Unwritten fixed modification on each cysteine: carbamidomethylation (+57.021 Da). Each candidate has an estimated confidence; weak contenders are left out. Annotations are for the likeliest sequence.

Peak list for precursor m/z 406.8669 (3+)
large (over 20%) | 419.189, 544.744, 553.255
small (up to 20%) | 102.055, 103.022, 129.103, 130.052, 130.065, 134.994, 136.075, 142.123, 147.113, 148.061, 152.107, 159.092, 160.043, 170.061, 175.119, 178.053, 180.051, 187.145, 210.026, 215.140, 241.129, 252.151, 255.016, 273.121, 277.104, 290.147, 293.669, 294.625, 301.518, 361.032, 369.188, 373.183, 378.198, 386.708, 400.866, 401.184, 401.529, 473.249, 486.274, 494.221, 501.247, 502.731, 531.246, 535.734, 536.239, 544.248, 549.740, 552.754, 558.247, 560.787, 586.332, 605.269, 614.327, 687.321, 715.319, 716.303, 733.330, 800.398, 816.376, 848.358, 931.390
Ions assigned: y1 +R = 175.12 | y2 +D = 290.15 | y3 +E = 419.19 | y4 +W = 605.27 | y5 +Q = 733.33 | y6 +D = 848.36 | y7^2+ +R = 502.73 | y8^2+ +T = 553.26 | b2 +LT = 215.14 | b4 +RD = 486.27 | b5 +Q = 614.33 | b6 +W = 800.40 | y2-NH3 = 273.12 | y4-NH3^2+ = 294.63 | y5-H2O = 715.32 | y5-NH3 = 716.30 | y7-NH3^2+ = 494.22 | y8-H2O^2+ = 544.25 | y8-NH3^2+ = 544.74 | a2 = 187.15 | a5 = 586.33 | prec-H2O^3+ = 400.87 | internal TRD = 373.18 | internal TRDQ = 501.25 | immonium E = 102.06 | immonium W = 159.09
Best match: LTRDQWEDR (prob. 99%)
Molecular formula: C51H79N17O18 | Calculated mass: 1217.5789 Da | Bonds covered: 8 of 8 | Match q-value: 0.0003 | From protein: Ezrin (EZR, P15311) | Residues: 163-171 | Taxon: Homo sapiens | Measured neutral mass: 1217.579 Da | Stretches of unproven order: none

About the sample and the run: Organism of origin: Homo sapiens. The enzyme used for digestion was trypsin. Measurements were performed with Orbitrap Exploris 480 as the instrument.